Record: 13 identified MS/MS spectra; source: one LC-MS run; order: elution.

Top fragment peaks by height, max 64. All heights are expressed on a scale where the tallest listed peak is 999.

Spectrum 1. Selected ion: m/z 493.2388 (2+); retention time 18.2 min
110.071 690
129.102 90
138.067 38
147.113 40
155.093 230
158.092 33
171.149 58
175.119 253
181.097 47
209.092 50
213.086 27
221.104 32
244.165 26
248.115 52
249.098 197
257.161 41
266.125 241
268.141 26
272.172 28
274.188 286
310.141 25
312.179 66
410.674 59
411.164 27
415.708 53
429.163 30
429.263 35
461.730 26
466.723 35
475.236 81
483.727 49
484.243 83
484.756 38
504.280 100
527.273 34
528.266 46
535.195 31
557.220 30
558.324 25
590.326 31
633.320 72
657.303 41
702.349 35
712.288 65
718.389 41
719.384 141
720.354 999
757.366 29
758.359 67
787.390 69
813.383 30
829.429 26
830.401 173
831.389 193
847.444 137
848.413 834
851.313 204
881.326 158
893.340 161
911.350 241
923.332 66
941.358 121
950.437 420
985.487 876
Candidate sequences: {"HQSETEVR": "very strong"}
Peak assignments: y6 (720.354) | y7 (848.413) | H immonium (110.071) | y2 (274.188) | y1 (175.119) | b2 (266.125) | b2-NH3 (249.098) | y7-NH3 (831.389) | y7-H2O (830.401) | y4 (504.280) | y5 (633.320) | b6 (712.288) | y7-H2O++ (415.708) | b2-H2O (248.115) | y2-NH3 (257.161) | y6-H2O (702.349) | y1-NH3 (158.092)

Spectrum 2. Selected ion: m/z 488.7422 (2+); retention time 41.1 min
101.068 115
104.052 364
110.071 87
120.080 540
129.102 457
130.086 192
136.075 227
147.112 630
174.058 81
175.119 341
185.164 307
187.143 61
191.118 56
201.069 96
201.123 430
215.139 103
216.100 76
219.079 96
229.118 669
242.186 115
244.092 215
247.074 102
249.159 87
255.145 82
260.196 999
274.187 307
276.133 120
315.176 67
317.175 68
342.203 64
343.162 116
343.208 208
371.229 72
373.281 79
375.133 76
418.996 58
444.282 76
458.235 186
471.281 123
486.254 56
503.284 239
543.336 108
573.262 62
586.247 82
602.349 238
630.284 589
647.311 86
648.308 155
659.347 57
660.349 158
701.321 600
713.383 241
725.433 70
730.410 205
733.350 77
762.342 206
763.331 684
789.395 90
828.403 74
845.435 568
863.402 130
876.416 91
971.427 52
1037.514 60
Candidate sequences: {"MDQVNELK": "very strong"}
Peak assignments: y2 (260.196) | y1 (147.112) | y7 (845.435) | y1-H2O (129.102) | M immonium (104.052) | y6-NH3 (713.383) | y4 (503.284) | y5 (602.349) | y6 (730.410) | y1-NH3 (130.086) | int(DQV) (343.162) | y2-H2O (242.186) | b2 (247.074) | a2 (219.079) | b3 (375.133) | y7-NH3 (828.403) | y3-H2O (371.229) | y4-NH3 (486.254)

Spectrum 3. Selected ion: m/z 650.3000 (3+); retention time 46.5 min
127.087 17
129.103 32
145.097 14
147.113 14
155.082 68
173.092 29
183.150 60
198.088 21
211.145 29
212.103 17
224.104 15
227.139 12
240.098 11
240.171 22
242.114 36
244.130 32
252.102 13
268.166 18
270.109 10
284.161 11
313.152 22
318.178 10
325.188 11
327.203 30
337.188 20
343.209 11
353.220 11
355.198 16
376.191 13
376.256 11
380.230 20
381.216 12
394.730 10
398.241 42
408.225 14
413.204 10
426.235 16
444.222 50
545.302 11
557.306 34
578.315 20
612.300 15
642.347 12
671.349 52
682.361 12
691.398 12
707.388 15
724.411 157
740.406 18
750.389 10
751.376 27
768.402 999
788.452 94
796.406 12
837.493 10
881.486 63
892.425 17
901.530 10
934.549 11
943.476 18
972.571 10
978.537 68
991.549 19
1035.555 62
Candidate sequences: {"QNTDDNC(+57.02)EALPLSDTKK": "strong"}
Peak assignments: y7 (788.452) | y1-H2O (129.103) | y5 (578.315) | y1 (147.113) | y6 (691.398) | y3 (376.256) | y7++ (394.730) | y8 (901.530) | y9 (972.571)
Likely co-fragmented peptide: TAALFNHNINGK (2+), giving b2 (173.092) | b3 (244.130) | y3 (318.178) | y5 (545.302) | y6 (682.361) | y7 (796.406) | y8 (943.476)

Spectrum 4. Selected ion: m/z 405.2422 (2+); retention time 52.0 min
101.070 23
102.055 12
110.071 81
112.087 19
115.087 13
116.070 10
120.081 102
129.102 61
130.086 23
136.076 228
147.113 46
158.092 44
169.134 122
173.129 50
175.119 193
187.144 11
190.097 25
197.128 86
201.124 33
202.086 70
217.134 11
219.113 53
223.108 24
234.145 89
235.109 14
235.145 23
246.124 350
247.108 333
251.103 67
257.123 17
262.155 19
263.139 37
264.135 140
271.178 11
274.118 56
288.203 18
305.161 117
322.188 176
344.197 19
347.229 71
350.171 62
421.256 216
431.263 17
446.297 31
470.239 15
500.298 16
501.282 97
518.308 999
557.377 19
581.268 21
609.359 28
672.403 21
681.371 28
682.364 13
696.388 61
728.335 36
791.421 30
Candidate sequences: {"LSYVLSK": "strong"}
Peak assignments: Y immonium (136.076) | y2 (234.145) | y3 (347.229) | y1-H2O (129.102) | y6 (696.388) | a2 (173.129) | y1 (147.113) | b2 (201.124) | y4 (446.297) | y5 (609.359) | y1-NH3 (130.086)

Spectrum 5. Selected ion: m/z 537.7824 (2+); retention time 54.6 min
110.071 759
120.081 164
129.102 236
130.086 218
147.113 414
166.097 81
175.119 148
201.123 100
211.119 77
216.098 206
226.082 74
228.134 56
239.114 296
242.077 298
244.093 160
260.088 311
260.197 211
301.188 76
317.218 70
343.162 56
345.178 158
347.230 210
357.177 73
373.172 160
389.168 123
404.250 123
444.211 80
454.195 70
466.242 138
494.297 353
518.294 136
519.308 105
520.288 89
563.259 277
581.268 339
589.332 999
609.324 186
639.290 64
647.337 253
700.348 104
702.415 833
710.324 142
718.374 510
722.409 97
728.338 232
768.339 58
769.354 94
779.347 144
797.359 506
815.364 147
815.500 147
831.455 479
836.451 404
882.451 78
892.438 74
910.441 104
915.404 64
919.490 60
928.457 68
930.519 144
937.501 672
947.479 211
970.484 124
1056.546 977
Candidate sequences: {"HTNIDFSLK": "very strong"}
Peak assignments: H immonium (110.071) | y8 (937.501) | b7-H2O (797.359) | y1 (147.113) | y7 (836.451) | y4 (494.297) | b5 (581.268) | b2 (239.114) | b5-H2O (563.259) | y1-H2O (129.102) | b6 (728.338) | y1-NH3 (130.086) | y2 (260.197) | y3 (347.230) | int(TN) (216.098) | y5 (609.324) | F immonium (120.081) | b7 (815.364) | b6-H2O (710.324) | b4 (466.242) | b8-H2O (910.441) | int(SL) (201.123) | y6 (722.409) | int(TNID) (444.211) | a2 (211.119) | b8 (928.457) | y8-H2O (919.490) | int(NID) (343.162) | int(NI) (228.134)
Likely co-fragmented peptide: NELATELER (2+), giving y1 (175.119) | b2 (244.093) | b3 (357.177) | y5 (647.337) | y6 (718.374) | y7 (831.455)

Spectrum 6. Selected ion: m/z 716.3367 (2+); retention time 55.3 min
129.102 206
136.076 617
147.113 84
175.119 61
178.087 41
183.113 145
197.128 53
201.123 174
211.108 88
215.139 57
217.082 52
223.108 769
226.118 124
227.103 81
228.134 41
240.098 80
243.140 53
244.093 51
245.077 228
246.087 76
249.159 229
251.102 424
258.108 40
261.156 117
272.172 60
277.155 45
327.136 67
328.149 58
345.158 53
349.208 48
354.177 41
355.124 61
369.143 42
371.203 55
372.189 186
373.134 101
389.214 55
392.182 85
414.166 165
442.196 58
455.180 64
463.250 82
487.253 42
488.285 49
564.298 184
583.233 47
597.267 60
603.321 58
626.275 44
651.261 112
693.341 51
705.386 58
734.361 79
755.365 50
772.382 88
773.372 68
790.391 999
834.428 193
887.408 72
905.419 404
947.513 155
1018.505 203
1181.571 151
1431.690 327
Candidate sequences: {"SYYIDPETNTTK": "very strong"}
Peak assignments: y7 (790.391) | a2 (223.108) | Y immonium (136.076) | b2 (251.102) | y8 (905.419) | int(YI-CO) (249.159) | y1-H2O (129.102) | y9 (1018.505) | y5 (564.298) | b3 (414.166) | y10 (1181.571) | y7-H2O (772.382) | int(YID) (392.182) | y1 (147.113) | y4 (463.250) | int(PE) (227.103) | y8-H2O (887.408) | y7-NH3 (773.372) | int(YY) (327.136) | int(PETN) (442.196) | int(PET) (328.149) | y6 (693.341) | y3 (349.208) | int(YI) (277.155)

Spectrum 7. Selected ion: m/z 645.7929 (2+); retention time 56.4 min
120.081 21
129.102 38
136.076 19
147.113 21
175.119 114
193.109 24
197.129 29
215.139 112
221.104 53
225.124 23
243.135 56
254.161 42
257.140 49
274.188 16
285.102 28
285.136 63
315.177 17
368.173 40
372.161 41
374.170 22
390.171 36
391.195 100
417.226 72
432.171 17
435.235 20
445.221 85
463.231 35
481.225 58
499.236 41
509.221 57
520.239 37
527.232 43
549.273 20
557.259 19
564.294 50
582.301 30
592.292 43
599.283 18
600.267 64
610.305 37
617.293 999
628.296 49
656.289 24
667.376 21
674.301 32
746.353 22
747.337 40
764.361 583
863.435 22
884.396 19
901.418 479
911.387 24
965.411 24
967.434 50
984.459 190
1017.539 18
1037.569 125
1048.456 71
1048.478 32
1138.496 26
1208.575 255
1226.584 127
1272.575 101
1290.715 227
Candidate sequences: {"ELM(+15.99)HFPESER": "very strong"}
Peak assignments: y5 (617.293) | y6 (764.361) | y7 (901.418) | y8-CH4SO (984.459) | y1 (175.119) | a2 (215.139) | y3 (391.195) | y8 (1048.456) | y5-NH3 (600.267) | int(HF) (285.136) | b4-H2O (509.221) | b2 (243.135) | int(HF-CO) (257.140) | b4 (527.232) | a4 (499.236) | b3-H2O (372.161) | y6-NH3 (747.337) | b5-CH4SO (610.305) | y4 (520.239) | b3 (390.171) | b4-CH4SO (463.231) | b5 (674.301) | int(M(+15.99)H) (285.102) | b5-H2O (656.289) | b2-H2O (225.124) | y3-NH3 (374.170) | y6-H2O (746.353) | F immonium (120.081) | y7-NH3 (884.396) | y5-H2O (599.283) | int(M(+15.99)HF) (432.171)

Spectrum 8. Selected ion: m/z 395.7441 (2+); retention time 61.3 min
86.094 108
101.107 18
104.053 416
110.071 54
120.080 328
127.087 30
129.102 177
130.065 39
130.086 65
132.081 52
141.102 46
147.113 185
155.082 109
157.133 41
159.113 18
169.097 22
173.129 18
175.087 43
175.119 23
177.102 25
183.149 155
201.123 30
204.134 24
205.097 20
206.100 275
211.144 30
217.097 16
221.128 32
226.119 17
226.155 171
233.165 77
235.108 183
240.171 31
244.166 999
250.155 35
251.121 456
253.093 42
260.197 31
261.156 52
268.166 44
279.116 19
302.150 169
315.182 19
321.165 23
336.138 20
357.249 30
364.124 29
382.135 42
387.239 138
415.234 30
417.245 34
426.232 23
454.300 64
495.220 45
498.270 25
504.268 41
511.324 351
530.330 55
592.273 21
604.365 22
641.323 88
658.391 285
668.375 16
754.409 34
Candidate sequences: {"FILGVNK": "very strong"}
Peak assignments: F immonium (120.080) | y1 (147.113) | y1-H2O (129.102) | parent-NH3++ (387.239) | L/I immonium (86.094) | a2 (233.165) | y1-NH3 (130.086) | b5 (530.330) | b2 (261.156) | y4 (417.245) | K immonium (101.107)
Likely co-fragmented peptide: MFGPLPK (2+), giving y2 (244.166) | b2 (279.116) | b3 (336.138) | y3 (357.249) | y4 (454.300) | y5 (511.324) | y6 (658.391)

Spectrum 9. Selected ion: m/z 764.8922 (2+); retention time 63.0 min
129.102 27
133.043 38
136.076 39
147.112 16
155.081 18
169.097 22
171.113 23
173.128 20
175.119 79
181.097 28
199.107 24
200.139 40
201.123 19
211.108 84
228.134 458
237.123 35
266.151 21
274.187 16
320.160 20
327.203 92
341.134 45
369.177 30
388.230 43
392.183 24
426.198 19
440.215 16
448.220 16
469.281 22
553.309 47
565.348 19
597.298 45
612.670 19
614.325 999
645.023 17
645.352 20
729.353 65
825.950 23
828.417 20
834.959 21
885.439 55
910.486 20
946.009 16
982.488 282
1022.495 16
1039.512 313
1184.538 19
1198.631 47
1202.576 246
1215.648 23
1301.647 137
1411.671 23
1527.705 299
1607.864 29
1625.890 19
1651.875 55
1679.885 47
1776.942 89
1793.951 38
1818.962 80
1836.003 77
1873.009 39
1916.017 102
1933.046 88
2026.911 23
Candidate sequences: {"VQVYGPGVDPENVR": "very strong"}
Peak assignments: y5 (614.325) | b2 (228.134) | y10 (1039.512) | y9 (982.488) | y11 (1202.576) | y12 (1301.647) | b3 (327.203) | b2-NH3 (211.108) | y1 (175.119) | y6 (729.353) | y8 (885.439) | y5-NH3 (597.298) | y3 (388.230) | a2 (200.139) | Y immonium (136.076) | int(PGVD) (369.177) | int(VYG) (320.160) | y7 (828.417) | int(GP) (155.081) | int(PENV) (440.215) | int(QVYG) (448.220) | y2 (274.187) | y10-NH3 (1022.495)

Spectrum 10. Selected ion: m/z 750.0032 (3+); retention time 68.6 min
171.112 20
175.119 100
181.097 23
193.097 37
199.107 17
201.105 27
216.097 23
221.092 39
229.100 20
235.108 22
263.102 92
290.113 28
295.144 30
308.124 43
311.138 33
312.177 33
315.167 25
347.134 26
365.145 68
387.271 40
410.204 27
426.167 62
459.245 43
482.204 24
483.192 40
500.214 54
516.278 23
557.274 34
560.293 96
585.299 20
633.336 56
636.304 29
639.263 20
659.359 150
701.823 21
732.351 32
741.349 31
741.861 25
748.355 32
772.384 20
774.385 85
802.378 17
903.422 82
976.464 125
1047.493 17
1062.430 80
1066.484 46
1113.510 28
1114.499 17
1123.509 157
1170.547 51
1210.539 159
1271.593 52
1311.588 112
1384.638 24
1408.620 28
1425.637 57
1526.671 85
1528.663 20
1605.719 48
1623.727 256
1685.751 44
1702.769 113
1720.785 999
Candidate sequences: {"SGYGYPPTNTSGYEDVTFHR": "very strong"}
Peak assignments: y15 (1720.785) | y14 (1623.727) | y10 (1210.539) | y9 (1123.509) | y5 (659.359) | y15-H2O (1702.769) | y11 (1311.588) | y1 (175.119) | y4 (560.293) | y6 (774.385) | y13 (1526.671) | y7 (903.422) | b4 (365.145) | y12 (1425.637) | y14-H2O (1605.719) | y8 (1066.484) | y3 (459.245) | b3 (308.124) | int(GY) (221.092) | int(GY-CO) (193.097) | y2 (312.177) | y12-NH3 (1408.620) | b3-H2O (290.113) | int(PPTN) (410.204) | b4-H2O (347.134) | int(PT-H2O) (181.097) | int(TN) (216.097) | int(PT-CO) (171.112) | int(PT) (199.107)

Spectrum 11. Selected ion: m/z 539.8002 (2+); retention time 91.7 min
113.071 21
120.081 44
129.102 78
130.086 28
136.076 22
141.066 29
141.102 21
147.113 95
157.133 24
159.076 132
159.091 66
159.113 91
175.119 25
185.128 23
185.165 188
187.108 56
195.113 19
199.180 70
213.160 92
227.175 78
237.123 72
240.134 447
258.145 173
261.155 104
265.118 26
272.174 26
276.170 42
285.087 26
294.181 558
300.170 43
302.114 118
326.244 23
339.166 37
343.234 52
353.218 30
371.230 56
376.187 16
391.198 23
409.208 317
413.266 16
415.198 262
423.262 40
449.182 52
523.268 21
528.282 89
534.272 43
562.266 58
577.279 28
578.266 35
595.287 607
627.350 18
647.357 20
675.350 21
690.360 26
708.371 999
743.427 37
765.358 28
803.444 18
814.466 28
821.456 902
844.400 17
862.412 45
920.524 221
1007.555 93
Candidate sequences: {"ASVILWDFK": "very strong"}
Peak assignments: y5 (708.371) | y6 (821.456) | y4 (595.287) | y2 (294.181) | b3-H2O (240.134) | y3 (409.208) | int(LWD) (415.198) | y7 (920.524) | int(VI-CO) (185.165) | b3 (258.145) | b2 (159.076) | int(WD) (302.114) | y1 (147.113) | y8 (1007.555) | int(VI) (213.160) | int(SV-CO) (159.113) | int(ILWD) (528.282) | y1-H2O (129.102) | int(IL) (227.175) | int(IL-CO) (199.180) | W immonium (159.091) | int(LWDF) (562.266) | int(SV) (187.108) | b4 (371.230) | int(WDF) (449.182) | a4 (343.234) | F immonium (120.081) | int(LW) (300.170) | y2-H2O (276.170) | y4-NH3 (578.266) | b4-H2O (353.218) | b2-H2O (141.066) | y4-H2O (577.279) | y1-NH3 (130.086) | int(LW-CO) (272.174) | y5-H2O (690.360) | y3-H2O (391.198) | int(VIL) (326.244) | y6-H2O (803.444)

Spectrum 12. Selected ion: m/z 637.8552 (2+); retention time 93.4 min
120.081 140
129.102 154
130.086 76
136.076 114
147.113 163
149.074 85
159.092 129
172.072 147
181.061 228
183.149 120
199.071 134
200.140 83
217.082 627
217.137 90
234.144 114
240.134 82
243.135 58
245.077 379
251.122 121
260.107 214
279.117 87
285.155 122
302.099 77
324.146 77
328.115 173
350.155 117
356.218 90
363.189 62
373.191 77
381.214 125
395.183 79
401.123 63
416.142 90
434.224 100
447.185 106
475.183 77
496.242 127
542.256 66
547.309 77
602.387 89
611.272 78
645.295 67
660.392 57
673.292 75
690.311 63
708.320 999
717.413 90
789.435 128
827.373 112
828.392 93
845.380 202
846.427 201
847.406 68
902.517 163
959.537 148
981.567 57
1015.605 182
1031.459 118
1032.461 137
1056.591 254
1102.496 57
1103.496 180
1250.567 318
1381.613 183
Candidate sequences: {"MQLLEIIATDK": "strong"}
Peak assignments: b2 (260.107) | y9 (1015.605) | y8 (902.517) | y1 (147.113) | y1-H2O (129.102) | y7 (789.435) | y4 (434.224) | b3 (373.191) | y5 (547.309) | y1-NH3 (130.086) | y3 (363.189) | y6 (660.392)
Likely co-fragmented peptide: DEGNIMFAWHPDDFSK (3+), giving y2 (234.144) | b2 (245.077) | b3 (302.099) | y3 (381.214) | b4 (416.142) | y4 (496.242) | y5 (611.272) | y6 (708.320) | y7 (845.380) | y8 (1031.459) | y9 (1102.496)

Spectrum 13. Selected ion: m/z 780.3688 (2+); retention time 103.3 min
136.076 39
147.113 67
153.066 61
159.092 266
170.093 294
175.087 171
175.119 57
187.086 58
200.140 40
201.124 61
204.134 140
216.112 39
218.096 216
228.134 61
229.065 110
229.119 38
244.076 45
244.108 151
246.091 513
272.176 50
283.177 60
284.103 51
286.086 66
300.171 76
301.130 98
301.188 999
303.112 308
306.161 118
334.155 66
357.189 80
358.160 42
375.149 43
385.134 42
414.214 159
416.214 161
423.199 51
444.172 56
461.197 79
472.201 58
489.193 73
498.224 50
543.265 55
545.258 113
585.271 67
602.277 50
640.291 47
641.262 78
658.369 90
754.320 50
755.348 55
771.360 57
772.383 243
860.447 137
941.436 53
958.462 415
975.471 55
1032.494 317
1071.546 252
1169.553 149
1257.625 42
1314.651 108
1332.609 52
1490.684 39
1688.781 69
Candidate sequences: {"NMGWLWNLEDPGK": "very strong"}
Peak assignments: y3 (301.188) | b2 (246.091) | y8 (958.462) | b3 (303.112) | W immonium (159.092) | y9 (1071.546) | y7 (772.383) | a2 (218.096) | y4 (416.214) | int(LWN) (414.214) | int(GW) (244.108) | y2 (204.134) | y5 (545.258) | b2-NH3 (229.065) | y11 (1314.651) | int(WN) (301.130) | a4 (461.197) | int(WL) (300.171) | b4 (489.193) | y1 (147.113) | b3-NH3 (286.086) | int(NL) (228.134) | y3-H2O (283.177) | int(NLED) (472.201) | parent-H2O++ (771.360) | y8-NH3 (941.436) | int(WL-CO) (272.176) | b5 (602.277) | int(MGW) (375.149) | y10 (1257.625) | int(LED) (358.160) | int(NL-CO) (200.140) | int(GW-CO) (216.112)
Likely co-fragmented peptide: FWEVISDEHGIDPTGTYHGDSDLQLER (4+), giving y1 (175.119) | b2 (334.155) | y7 (860.447) | y8 (975.471) | y9 (1032.494) | y10 (1169.553) | y13 (1490.684) | y15 (1688.781)

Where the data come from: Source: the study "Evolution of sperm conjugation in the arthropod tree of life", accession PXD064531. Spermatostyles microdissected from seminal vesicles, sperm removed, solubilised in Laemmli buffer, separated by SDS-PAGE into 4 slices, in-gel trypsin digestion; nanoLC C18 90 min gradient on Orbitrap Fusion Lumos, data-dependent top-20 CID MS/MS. Peptides were produced with trypsin as the protease. What were the spectra measured on? Orbitrap Fusion Lumos.